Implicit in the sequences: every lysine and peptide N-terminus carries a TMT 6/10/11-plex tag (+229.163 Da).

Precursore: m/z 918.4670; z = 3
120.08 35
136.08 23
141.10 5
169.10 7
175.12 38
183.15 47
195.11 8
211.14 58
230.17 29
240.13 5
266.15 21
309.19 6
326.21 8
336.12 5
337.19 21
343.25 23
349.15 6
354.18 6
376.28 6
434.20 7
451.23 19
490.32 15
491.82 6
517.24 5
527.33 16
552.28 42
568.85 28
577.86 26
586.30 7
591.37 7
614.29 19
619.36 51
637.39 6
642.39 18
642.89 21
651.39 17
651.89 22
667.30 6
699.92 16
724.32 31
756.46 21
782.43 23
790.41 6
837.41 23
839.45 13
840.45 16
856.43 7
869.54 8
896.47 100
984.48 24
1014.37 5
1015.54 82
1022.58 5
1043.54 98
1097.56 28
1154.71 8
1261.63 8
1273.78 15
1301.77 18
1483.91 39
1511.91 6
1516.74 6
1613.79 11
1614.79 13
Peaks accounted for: 175.12 [y1] | 195.11 [y3(2+)] | 552.28 [y4] | 667.30 [y5] | 724.32 [y6] | 837.41 [y7] | 984.48 [y8] | 1097.56 [y9] | 1516.74 [y13] | 1613.79 [y14] | 343.25 [b1] | 490.32 [b2] | 619.36 [b3] | 782.43 [b4] | 839.45 [b5] | 896.47 [b6] | 1043.54 [b7] | 591.37 [a3] | 1015.54 [a7] | 141.10 [int PA-CO] | 169.10 [int PA] | 240.13 [int PAA] | 266.15 [int PPA] | 336.12 [int GDY] | 337.19 [int PPAA] | 349.15 [int ANY] | 354.18 [int PAAN] | 451.23 [int PPAAN] | 517.24 [int PAANY] | 614.29 [int PPAANY] | 120.08 [imm F] | 136.08 [imm Y] | 230.17 [intact tag] | 1614.79 [y14 isotope]
Rank 1: LFEYGGFPPAANYLFLGDYVDR
Confidence: 99%
Mods: only the fixed ones; Formula: C130[13C]4H186N27[15N]O35; Cleavages seen: 17 of 21; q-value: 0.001; Source protein: Serine/threonine-protein phosphatase beta isoform (flw, P48462); Organism: Drosophila melanogaster; Precursor neutral mass: 2752.379 Da

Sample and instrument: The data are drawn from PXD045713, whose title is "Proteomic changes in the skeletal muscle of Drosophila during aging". Source species: Drosophila melanogaster. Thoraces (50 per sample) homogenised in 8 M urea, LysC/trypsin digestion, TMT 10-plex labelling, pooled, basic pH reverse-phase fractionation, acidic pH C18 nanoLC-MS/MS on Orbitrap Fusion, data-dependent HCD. Protein digestion was performed with trypsin. Mass spectrometer Orbitrap Fusion, fragmentation HCD.